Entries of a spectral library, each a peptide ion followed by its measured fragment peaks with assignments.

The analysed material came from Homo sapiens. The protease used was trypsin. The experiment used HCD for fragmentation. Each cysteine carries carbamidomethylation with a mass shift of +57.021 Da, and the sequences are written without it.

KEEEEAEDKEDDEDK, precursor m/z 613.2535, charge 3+
129.103 10000 = y1-H2O
130.086 1521 = y1-NH3
147.113 2781 = y1
195.113 501
201.088 570 = internal EA
213.124 765
226.119 1434
231.097 555 = internal EE-CO
240.135 1542 = b2-H2O
241.082 1405 = internal EE-H2O
241.117 368 = b2-NH3
244.130 937 = y2-H2O
245.076 440 = internal ED
258.145 556 = b2
259.093 1179 = internal EE
262.140 4397 = y2
370.123 729
373.173 1675 = y3-H2O
388.127 589
391.183 1222 = y3
431.176 488 = y7-NH3(2+)
439.693 952 = y7(2+)
497.205 1587 = y8(2+)
498.221 384 = b4-H2O
506.211 1039 = y4
516.233 557 = b4
580.272 547
585.621 1262
585.949 817
597.243 840 = y10(2+)
601.269 836
601.584 579
606.950 1471
607.273 1013
607.579 3884 = p-NH3(3+)
621.236 1974 = y5
628.249 554 = b5-NH3
645.274 1099 = b5
652.839 1185
661.765 587 = y11(2+)
666.779 703 = b11(2+)
699.289 490 = b6-NH3
708.343 540
716.307 1378 = b6
717.286 657 = y12-H2O(2+)
724.288 1089 = b12(2+)
726.287 1069 = y12(2+)
732.267 1335 = y6-H2O
750.277 3308 = y6
758.375 492
781.805 1208 = y13-H2O(2+)
788.809 540 = b13(2+)
790.803 1897 = y13(2+)
828.332 484 = b7-NH3
837.816 610 = b14-NH3(2+)
845.355 1147 = b7
846.330 2355 = b14(2+)
855.329 3684 = y14(2+)
878.374 1024 = y7
943.358 609 = b8-NH3
960.378 1570 = b8
993.403 1392 = y8
1122.436 830 = y9
1193.476 723 = y10
P(correct): 99%

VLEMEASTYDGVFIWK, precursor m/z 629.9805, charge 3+
119.050 527
120.081 1459 = imm(F)
129.103 958 = y1-H2O
130.087 605 = y1-NH3
136.076 10000 = imm(Y)
147.113 1311 = y1
159.092 1038 = imm(W)
185.092 303
185.165 5596 = a2
201.088 575 = internal EA
213.160 2942 = b2
215.086 297
233.095 1343 = internal EM-CO
233.165 304
237.124 1186 = internal TY-CO
243.081 1445 = internal EM-H2O
243.133 1125 = internal LE
251.103 261 = internal YD-CO
261.091 1697 = internal EM
265.119 298 = internal TY
272.125 1008 = internal DGV
279.098 1100 = internal YD
298.155 293
300.171 283 = internal IW
304.166 1046 = internal GVF
316.165 543 = y2-NH3
332.127 1228 = internal MEA
333.193 4973 = y2
337.188 801
342.203 1656 = b3
359.101 499
372.122 1578 = internal EME-H2O
374.175 555 = internal LEM
390.134 986 = internal EME
411.225 291
417.249 282 = internal GVFI
419.195 1198 = internal DGVF
443.159 931
446.278 1797 = y3
461.172 667 = internal EMEA
473.245 548 = b4
503.217 601 = internal LEME
532.278 592
574.264 726
593.346 4575 = y4
597.340 1367
602.287 1038 = b5
673.326 1777 = b6
692.414 792 = y5
742.350 627 = b7-H2O
749.436 4365 = y6
753.431 970
788.434 551
825.379 655
843.394 584 = b8-H2O
847.445 317 = y7-NH3
864.463 6465 = y7
868.455 1022
1027.530 2131 = y8
1128.578 743 = y9
1162.561 873
1179.574 925
1180.593 509
1215.605 290 = y10
P(correct): 99%

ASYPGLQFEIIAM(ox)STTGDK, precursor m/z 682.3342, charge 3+
120.081 1091 = imm(F)
129.102 267 = y1-H2O
136.076 10000 = imm(Y)
138.055 398
155.081 1115 = internal PG
159.077 427 = b2
240.170 271
268.165 1118 = internal PGL
276.135 395 = internal QF
277.119 887 = internal FE
285.192 434
304.128 1691 = b3-H2O
319.161 1208 = y3
322.140 302 = b3
331.129 508
378.163 369 = y7(2+)
396.225 2467 = internal PGLQ
413.686 537 = y8(2+)
420.208 1346 = y4
430.945 269
470.723 466
481.128 282
500.248 434
515.296 311
518.254 309 = y10-NH3(2+)
521.256 1243 = y5
543.293 526 = internal PGLQF
572.282 278
589.295 381 = b6
608.286 4414 = y6
628.309 407
654.315 276
655.308 323
672.330 3311 = internal PGLQFE
691.326 1935 = y7-CH4SO
707.956 440
755.322 3457 = y7
762.362 4360 = y8-CH4SO
775.389 302
785.416 2278
808.361 425 = y8-H2O
826.360 7598 = y8
830.428 1097 = y16-CH4SO(2+)
835.402 936
845.740 260
862.430 2140 = y16(2+)
875.449 2061 = y9-CH4SO
877.452 350
898.496 1274
912.480 341
939.444 4268 = y9
948.476 882
975.463 495 = b9-H2O
993.468 1114 = b9
994.474 1160 = b9 M+1
1052.534 1063 = y10
1088.535 440 = b10-H2O
1106.544 349 = b10
1107.551 526
1181.571 863 = y11
1182.590 330
1328.635 464 = y12
1420.572 323
1457.722 338
P(correct): 99%